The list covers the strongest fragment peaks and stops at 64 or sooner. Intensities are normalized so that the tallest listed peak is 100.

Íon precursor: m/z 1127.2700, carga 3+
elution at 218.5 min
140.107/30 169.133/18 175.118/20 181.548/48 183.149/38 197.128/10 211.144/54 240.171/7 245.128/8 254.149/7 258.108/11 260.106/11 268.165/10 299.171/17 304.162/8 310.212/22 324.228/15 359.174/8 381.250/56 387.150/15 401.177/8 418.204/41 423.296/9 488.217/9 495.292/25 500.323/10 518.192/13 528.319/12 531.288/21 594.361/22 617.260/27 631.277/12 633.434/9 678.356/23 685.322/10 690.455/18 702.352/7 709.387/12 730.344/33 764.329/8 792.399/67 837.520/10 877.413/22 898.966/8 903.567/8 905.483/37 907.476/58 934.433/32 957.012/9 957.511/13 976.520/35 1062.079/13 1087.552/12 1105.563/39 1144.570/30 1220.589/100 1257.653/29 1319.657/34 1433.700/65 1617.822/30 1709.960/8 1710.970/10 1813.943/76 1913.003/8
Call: VMQEEIFGPILPIVPVK[+56.0262]NVDEAINFINER
Chance of being right: 0.90
Modified residues: propionylation on K17
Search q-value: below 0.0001
Protein: Aldehyde dehydrogenase family 3 member A2 (ALDH3A2, P51648)
Position in protein: 327-355
Protein's organism: Homo sapiens
Observed mass: 3378.788 Da
Identified fragments: [(169.133, "int VP-CO"), (175.118, "y1+"), (183.149, "int PI-CO"), (197.128, "int VP"), (211.144, "int PI"), (258.108, "int QE"), (260.106, "int MQ"), (268.165, "int GPI"), (299.171, "int K[+56.0262]N"), (304.162, "y2+"), (310.212, "int PIV"), (324.228, "int PIL"), (359.174, "b3+"), (381.250, "int PVK[+56.0262]"), (387.150, "int QEE"), (401.177, "y3-NH3+"), (418.204, "y3+"), (423.296, "int LPIV"), (488.217, "b4+"), (495.292, "int PVK[+56.0262]N"), (518.192, "int MQEE"), (531.288, "y4+"), (594.361, "int PVK[+56.0262]NV"), (617.260, "b5+"), (633.434, "int PILPIV"), (678.356, "y5+"), (690.455, "int PIVPVK[+56.0262]"), (702.352, "a6+"), (709.387, "int PVK[+56.0262]NVD"), (730.344, "b6+"), (792.399, "y6+"), (877.413, "b7+"), (898.966, "y15-NH3++"), (905.483, "y7+"), (907.476, "y15++"), (934.433, "b8+"), (957.012, "y16++"), (957.511, "y16++ iso1"), (976.520, "y8+"), (1062.079, "y18++"), (1087.552, "y9-H2O+"), (1105.563, "y9+"), (1144.570, "b10+"), (1220.589, "y10+"), (1257.653, "b11+"), (1319.657, "y11+"), (1433.700, "y12+"), (1617.822, "y13+"), (1813.943, "y15+"), (1913.003, "y16+")]

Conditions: The study covers Escherichia coli and Homo sapiens. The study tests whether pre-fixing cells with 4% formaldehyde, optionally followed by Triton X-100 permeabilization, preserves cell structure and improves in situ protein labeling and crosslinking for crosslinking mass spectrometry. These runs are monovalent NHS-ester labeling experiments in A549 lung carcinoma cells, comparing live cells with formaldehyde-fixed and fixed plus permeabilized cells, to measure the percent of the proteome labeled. Sample details: strain: A549; material: cells; treatment: 4% formaldehyde fixation; dose: 1 mM labeling reagent; time: 30 min labeling; medium: Ham's F-12K with 10% FBS. Enzyme: trypsin. Instrument used: Orbitrap Eclipse. Fragmentation used: HCD.